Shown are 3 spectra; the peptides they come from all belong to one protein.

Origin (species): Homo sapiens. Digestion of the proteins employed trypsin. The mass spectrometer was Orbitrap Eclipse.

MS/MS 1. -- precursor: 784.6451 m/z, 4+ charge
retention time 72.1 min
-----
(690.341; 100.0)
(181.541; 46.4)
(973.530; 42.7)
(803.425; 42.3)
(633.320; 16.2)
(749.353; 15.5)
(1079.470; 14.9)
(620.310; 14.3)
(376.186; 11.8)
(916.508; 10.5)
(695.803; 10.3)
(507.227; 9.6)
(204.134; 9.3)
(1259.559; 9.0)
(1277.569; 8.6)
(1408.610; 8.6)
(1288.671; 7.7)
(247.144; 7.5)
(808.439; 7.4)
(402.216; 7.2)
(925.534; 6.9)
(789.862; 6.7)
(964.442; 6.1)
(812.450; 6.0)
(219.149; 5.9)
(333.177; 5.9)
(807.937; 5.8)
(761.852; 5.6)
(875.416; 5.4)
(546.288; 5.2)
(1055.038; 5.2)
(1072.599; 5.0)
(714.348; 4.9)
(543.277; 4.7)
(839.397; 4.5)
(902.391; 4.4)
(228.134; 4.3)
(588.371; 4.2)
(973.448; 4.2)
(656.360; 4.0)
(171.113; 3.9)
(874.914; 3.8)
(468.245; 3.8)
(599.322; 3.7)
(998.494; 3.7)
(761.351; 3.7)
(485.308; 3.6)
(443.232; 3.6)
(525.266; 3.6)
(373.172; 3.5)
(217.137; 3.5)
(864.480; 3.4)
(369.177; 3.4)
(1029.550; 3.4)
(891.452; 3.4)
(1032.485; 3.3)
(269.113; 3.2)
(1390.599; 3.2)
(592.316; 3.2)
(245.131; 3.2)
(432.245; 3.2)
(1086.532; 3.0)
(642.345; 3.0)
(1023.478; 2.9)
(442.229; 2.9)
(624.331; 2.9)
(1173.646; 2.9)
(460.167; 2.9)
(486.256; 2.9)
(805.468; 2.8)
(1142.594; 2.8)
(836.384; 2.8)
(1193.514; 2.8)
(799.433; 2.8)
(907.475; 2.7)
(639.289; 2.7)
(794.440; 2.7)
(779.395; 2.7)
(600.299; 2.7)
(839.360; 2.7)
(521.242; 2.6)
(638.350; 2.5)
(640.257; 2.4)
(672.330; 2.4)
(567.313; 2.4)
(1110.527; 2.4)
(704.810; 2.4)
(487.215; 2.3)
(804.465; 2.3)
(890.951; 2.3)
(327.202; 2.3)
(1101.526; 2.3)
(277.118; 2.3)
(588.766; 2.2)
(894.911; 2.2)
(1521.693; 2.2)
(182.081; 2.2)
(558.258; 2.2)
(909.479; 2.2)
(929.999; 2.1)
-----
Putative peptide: VFEMIESQDPTMIGVAVDTVGILGSNVEGK (0.99)
Explained peaks: 171.11 = internal IG | 204.13 = y2 | 217.14 = internal MI-CO | 219.15 = a2 | 228.13 = internal GVA | 245.13 = internal MI | 247.14 = b2 | 277.12 = internal FE | 327.20 = internal GVAV | 333.18 = y3 | 373.17 = internal DTVG | 376.19 = b3 | 402.22 = y8 2+ | 432.25 = y4 | 443.23 = internal PTMI | 460.17 = internal ESQD | 507.23 = b4 | 521.24 = internal FEMI | 546.29 = y5 | 592.32 = a5 | 599.32 = internal PTMIGV | 620.31 = b5 | 633.32 = y6 | 672.33 = y7-H2O | 690.34 = y7 | 749.35 = b6 | 803.43 = y8 | 807.94 = y17 2+ | 808.44 = y17 2+ 13C | 836.38 = b7 | 864.48 = y18 2+ | 916.51 = y9 | 930.00 = y19 2+ | 964.44 = b8 | 973.53 = y10 | 1072.60 = y11 | 1079.47 = b9 | 1173.65 = y12 | 1259.56 = b11-H2O | 1277.57 = b11 | 1288.67 = y13 | 1390.60 = b12-H2O | 1408.61 = b12 | 1521.69 = b13

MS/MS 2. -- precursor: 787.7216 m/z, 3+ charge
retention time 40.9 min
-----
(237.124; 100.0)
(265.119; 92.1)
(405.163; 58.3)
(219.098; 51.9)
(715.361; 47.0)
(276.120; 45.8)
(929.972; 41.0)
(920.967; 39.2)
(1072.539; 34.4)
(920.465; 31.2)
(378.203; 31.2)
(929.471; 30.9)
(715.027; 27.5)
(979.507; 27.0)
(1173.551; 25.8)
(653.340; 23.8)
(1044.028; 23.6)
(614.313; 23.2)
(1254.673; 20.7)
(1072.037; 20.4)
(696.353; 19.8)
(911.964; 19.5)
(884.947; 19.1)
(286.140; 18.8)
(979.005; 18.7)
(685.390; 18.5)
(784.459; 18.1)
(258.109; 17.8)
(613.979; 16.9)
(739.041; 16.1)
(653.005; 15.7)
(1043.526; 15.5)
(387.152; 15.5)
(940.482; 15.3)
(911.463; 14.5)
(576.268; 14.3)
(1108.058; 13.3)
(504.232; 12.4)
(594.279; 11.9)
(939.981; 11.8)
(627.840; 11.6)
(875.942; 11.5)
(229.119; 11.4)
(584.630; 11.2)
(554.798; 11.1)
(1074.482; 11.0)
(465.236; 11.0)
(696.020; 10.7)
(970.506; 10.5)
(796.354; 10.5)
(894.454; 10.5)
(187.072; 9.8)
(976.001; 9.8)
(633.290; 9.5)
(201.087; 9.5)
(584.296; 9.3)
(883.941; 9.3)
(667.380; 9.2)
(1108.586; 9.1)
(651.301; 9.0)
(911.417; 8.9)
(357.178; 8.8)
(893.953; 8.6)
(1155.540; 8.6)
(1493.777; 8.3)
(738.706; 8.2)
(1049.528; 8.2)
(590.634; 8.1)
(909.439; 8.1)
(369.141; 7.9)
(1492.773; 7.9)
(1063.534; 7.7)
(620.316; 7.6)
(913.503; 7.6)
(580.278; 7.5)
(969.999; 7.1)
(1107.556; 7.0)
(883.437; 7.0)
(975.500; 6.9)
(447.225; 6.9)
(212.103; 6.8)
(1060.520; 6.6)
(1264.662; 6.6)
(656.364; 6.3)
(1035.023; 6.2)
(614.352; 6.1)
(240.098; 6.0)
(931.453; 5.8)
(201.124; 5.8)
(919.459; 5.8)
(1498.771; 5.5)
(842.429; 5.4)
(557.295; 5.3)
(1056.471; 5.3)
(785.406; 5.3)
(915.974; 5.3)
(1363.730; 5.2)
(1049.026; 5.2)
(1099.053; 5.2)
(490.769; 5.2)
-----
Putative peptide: TYLSEGPYYVKPVSTTAVEGAE (0.99)
Explained peaks: 187.07 = internal EG | 201.09 = y2-H2O | 201.12 = internal LS | 219.10 = y2 | 229.12 = internal VE | 237.12 = a2 | 258.11 = y3-H2O | 265.12 = b2 | 276.12 = y3 | 286.14 = internal VEG | 357.18 = internal AVEG | 378.20 = b3 | 387.15 = y4-H2O | 405.16 = y4 | 447.23 = b4-H2O | 465.24 = b4 | 504.23 = y5 | 557.30 = internal PVSTTA | 576.27 = b5-H2O | 594.28 = b5 | 633.29 = b6-H2O | 651.30 = b6 | 875.94 = y17-NH3 2+ | 884.95 = b16-H2O 2+ | 893.95 = b16 2+ | 894.45 = b16 2+ 13C | 911.42 = b8 | 920.47 = b17-H2O 2+ | 920.97 = b17-H2O 2+ 13C | 929.47 = b17 2+ | 929.97 = b17 2+ 13C | 970.00 = b18-H2O 2+ | 970.51 = b18-H2O 2+ 13C | 979.01 = b18 2+ | 979.51 = b18 2+ 13C | 1043.53 = b19 2+ | 1044.03 = b19 2+ 13C | 1049.03 = y20 2+ | 1049.53 = y20 2+ 13C | 1056.47 = b9-H2O | 1060.52 = y11 | 1072.04 = b20 2+ | 1072.54 = b20 2+ 13C | 1074.48 = b9 | 1107.56 = b21 2+ | 1108.06 = b21 2+ 13C | 1155.54 = b10-H2O | 1173.55 = b10

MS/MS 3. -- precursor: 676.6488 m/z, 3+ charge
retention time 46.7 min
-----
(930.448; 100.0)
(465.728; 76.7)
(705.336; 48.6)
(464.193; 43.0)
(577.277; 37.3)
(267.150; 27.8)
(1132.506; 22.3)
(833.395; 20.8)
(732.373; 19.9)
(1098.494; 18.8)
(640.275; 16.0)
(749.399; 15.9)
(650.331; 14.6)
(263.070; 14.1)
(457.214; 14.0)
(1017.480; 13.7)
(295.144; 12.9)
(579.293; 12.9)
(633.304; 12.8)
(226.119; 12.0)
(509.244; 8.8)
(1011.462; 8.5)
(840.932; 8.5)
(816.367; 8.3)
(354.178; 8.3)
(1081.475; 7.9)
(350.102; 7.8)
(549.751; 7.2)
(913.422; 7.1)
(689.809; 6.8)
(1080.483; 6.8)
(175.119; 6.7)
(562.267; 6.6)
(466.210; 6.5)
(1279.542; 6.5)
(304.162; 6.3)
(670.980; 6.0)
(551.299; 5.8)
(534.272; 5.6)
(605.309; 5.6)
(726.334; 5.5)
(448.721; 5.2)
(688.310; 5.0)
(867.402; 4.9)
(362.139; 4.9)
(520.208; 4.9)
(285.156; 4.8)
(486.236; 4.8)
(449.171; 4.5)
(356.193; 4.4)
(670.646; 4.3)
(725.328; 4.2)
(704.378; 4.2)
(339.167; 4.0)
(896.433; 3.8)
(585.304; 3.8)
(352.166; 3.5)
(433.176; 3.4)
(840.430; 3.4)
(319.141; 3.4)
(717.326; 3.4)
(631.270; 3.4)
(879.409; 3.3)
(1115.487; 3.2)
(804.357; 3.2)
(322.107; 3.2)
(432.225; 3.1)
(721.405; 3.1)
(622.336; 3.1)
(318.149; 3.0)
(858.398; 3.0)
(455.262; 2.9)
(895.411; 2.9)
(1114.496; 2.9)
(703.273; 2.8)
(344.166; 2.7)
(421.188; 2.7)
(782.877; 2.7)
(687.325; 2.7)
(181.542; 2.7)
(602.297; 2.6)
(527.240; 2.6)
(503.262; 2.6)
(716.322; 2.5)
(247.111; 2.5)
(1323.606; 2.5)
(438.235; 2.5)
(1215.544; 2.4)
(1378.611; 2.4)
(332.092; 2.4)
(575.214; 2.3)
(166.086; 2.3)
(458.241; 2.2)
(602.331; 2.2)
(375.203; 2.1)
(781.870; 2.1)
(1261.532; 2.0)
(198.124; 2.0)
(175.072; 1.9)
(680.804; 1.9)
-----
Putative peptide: FFGNLAVM[Oxidation]DSPQQIC[Carbamidomethyl]ER (0.99)
Explained peaks: 175.12 = y1 | 198.12 = internal PQ-CO | 226.12 = internal PQ | 247.11 = internal VM[Oxidation] | 263.07 = internal M[Oxidation]D | 267.15 = a2 | 285.16 = internal GNL | 295.14 = b2 | 304.16 = y2 | 318.15 = internal AVM[Oxidation] | 319.14 = internal FGN | 332.09 = internal M[Oxidation]DS-H2O | 344.17 = y5-H2O 2+ | 350.10 = internal M[Oxidation]DS | 352.17 = b3 | 354.18 = internal PQQ | 356.19 = internal GNLA | 362.14 = internal VM[Oxidation]D | 432.23 = internal FGNL | 433.18 = internal AVM[Oxidation]D | 449.17 = internal VM[Oxidation]DS | 457.21 = y7-NH3 2+ | 464.19 = y3 | 465.73 = y7 2+ | 466.21 = b4 | 509.24 = y8 2+ | 551.30 = a5 | 562.27 = b5-NH3 | 577.28 = y4 | 579.29 = b5 | 622.34 = a6 | 631.27 = y10-H2O 2+ | 633.30 = b6-NH3 | 640.28 = y10 2+ | 650.33 = b6 | 670.65 = precursor-H2O 3+ | 670.98 = precursor-NH3 3+ | 680.80 = y11-H2O 2+ | 687.33 = y5-H2O | 688.31 = y5-NH3 | 689.81 = y11 2+ | 705.34 = y5 | 716.32 = y12-H2O 2+ | 721.41 = a7 | 725.33 = y12 2+ | 732.37 = b7-NH3 | 749.40 = b7 | 781.87 = y13 2+ | 816.37 = y6-NH3 | 833.40 = y6 | 858.40 = y15-H2O 2+ | 867.40 = y15 2+ | 879.41 = b8-NH3 | 896.43 = b8 | 913.42 = y7-NH3 | 930.45 = y7 | 1011.46 = b9 | 1017.48 = y8 | 1080.48 = b10-H2O | 1081.48 = b10-NH3 | 1098.49 = b10 | 1114.50 = y9-H2O | 1115.49 = y9-NH3 | 1132.51 = y9 | 1215.54 = y10-CH4SO | 1261.53 = y10-H2O | 1279.54 = y10 | 1323.61 = b12 | 1378.61 = y11

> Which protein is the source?
26S proteasome non-ATPase regulatory subunit 5 (PSMD5, Q16401).

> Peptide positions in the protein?
FFGNLAVMDSPQQICER (276-292), VFEMIESQDPTMIGVAVDTVGILGSNVEGK (300-329), TYLSEGPYYVKPVSTTAVEGAE (483-504).

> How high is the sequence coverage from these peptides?
The sequence coverage is 69 of 504 residues, equal to 14%.